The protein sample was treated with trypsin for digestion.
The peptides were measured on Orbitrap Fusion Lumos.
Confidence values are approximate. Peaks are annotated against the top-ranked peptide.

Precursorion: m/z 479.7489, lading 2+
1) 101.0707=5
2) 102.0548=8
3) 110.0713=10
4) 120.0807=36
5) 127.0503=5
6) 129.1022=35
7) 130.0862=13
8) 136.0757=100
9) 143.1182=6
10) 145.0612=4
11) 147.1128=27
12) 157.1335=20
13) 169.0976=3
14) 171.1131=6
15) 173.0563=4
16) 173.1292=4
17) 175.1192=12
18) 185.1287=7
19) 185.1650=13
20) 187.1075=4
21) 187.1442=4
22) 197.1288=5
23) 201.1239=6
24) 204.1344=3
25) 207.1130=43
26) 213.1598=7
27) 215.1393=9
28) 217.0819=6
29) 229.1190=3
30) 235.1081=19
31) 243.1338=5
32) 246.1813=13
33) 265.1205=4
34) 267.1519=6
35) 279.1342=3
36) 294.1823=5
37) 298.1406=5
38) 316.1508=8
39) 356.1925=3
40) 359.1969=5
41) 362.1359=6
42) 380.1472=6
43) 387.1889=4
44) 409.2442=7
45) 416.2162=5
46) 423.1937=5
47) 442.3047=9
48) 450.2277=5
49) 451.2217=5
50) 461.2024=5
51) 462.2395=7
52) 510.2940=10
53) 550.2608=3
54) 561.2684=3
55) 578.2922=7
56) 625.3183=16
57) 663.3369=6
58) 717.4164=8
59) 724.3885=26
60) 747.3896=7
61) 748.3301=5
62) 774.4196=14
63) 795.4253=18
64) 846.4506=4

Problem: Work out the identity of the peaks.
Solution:
  147.1128 y1
  246.1813 y2
  409.2442 y3
  510.2940 y4
  625.3183 y5
  724.3885 y6
  795.4253 y7
  235.1081 b2
  129.1022 y1-H2O
  130.0862 y1-NH3
  207.1130 a2
  143.1182 int. AV-CO
  171.1131 int. AV
  217.0819 int. DT
  265.1205 int. TY
  298.1406 int. VDT-H2O
  316.1508 int. VDT
  362.1359 int. DTY-H2O
  380.1472 int. DTY
  387.1889 int. AVDT
  136.0757 immonium Y

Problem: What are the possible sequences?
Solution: YAVDTYVK (confident)

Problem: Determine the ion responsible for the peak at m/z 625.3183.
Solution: mz=625.3183; ion=y5; description=the last 5 residues (DTYVK), charge 1+

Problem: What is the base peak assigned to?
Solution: Peak at m/z 136.0757, assigned immonium Y: the immonium ion of tyrosine.

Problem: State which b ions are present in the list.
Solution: b2.

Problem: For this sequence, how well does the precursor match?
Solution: The calculated m/z is 479.7477, so the error is +2.6 ppm.